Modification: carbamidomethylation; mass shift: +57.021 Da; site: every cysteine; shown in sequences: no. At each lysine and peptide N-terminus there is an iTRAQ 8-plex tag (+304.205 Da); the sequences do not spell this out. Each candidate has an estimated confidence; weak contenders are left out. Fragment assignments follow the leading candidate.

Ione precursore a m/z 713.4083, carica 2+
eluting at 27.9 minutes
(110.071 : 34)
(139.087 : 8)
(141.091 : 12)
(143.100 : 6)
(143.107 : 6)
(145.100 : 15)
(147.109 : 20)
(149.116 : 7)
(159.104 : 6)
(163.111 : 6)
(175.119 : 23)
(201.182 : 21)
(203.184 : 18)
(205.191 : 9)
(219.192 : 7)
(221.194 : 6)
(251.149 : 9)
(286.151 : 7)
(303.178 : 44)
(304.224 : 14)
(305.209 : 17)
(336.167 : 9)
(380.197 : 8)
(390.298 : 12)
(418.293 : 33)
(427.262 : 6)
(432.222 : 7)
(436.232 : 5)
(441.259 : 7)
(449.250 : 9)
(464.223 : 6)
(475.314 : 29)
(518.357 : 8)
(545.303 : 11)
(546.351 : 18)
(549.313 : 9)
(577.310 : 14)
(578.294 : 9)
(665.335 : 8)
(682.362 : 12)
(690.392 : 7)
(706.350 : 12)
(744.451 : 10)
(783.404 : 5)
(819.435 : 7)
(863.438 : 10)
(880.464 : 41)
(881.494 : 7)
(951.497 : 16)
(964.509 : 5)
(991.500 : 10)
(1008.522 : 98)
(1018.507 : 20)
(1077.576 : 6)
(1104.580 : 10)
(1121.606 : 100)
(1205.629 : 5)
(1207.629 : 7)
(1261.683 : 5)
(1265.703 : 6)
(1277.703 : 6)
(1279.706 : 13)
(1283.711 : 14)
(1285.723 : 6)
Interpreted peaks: y9 (1008.52), y2 (303.18), y7 (880.46), immonium H (110.07), b1 (418.29), b2 (475.31), y1 (175.12), b3 (546.35), y8 (951.50), internal-PTHLEQ (706.35), a1 (390.30), y5 (682.36), y4 (545.30), y7-NH3 (863.44), y9-NH3 (991.50), b5 (744.45), internal-HL (251.15), internal-PTH (336.17), internal-PTHL (449.25), internal-PTHLE (578.29), a3 (518.36), y5-NH3 (665.34), y2-NH3 (286.15), y3 (432.22), b6++ (441.26), y6 (783.40)
Call: IGAPTHLEQR
Confidence in the match: 99%
Modified residues: only the fixed ones | Chemical formula: C55[13C]7H104N19[15N]O18 | Calculated monoisotopic mass: 1424.8043 Da | Precursor mass error: -1.6 ppm | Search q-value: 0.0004

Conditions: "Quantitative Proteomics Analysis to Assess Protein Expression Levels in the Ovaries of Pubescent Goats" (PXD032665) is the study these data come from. Taxon: Capra hircus. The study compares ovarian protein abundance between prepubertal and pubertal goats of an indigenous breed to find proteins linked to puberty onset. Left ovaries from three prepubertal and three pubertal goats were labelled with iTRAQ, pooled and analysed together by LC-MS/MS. The sample: strain: Anhui white goat; material: ovary; itraq mix: prepubertal and pubertal ovaries. Proteolytic enzyme: trypsin. For these measurements the instrument was Q Exactive HF.